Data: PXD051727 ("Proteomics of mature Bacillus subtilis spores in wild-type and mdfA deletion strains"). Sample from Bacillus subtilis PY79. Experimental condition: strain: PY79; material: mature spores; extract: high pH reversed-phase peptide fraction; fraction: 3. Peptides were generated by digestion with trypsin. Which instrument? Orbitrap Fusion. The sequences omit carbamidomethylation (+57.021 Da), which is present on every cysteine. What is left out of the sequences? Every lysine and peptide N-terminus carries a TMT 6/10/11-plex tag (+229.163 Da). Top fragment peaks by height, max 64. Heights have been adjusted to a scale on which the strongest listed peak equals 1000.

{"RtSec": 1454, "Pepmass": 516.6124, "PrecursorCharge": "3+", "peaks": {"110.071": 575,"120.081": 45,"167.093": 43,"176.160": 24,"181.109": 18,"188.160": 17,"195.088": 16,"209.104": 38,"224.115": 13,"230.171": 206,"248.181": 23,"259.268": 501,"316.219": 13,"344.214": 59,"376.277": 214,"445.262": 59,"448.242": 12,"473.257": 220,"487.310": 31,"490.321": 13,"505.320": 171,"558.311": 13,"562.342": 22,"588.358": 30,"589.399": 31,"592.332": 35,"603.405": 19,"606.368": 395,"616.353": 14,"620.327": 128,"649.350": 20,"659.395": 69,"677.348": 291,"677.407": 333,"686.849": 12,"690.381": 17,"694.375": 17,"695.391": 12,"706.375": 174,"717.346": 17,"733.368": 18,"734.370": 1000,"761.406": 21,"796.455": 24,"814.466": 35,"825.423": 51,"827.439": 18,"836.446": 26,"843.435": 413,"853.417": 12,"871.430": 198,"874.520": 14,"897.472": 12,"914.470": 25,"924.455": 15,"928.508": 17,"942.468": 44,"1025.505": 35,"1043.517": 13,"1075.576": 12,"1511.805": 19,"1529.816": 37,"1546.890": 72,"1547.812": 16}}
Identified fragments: y1 +K 376.28, y2 +E 505.32, y3 +T 606.37, y4 +A 677.41, y5 +H 814.47, y7 +GG 928.51, y8 +F 1075.58, b1 +N 344.21, b2 +E 473.26, b3 +F 620.33, b4 +G 677.35, b5 +G 734.37, b6 +H 871.43, b7 +A 942.47, b8 +T 1043.52, y2-18 487.31, y3-18 588.36, y4-18 659.40, y5-18 796.46, b5-17 717.35, b6-18 853.42, b7-18 924.46, b8-18 1025.51, a1 316.22, a2 445.26, a3 592.33, a4 649.35, a5 706.38, a6 843.44, a7 914.47, int GH-28 167.09, int HA-28 181.11, int GH 195.09, int HA 209.10, imm(H) 110.07, imm(F) 120.08, cleaved tag 230.17
Peptide call: NEFGGHATEK
Match confidence: 0.99
Molecular formula: C62[13C]8H108N16[15N]2O21 | Calculated monoisotopic mass: 1546.8146 Da | Matched intensity: 83% | Bond coverage: 9 of 9 | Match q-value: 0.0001 | Source protein: Putative 6-phosphogluconate dehydrogenase YqeC (yqeC, P54448) | Location: 287-296 | Organism: Bacillus subtilis | Precursor neutral mass: 1546.815 Da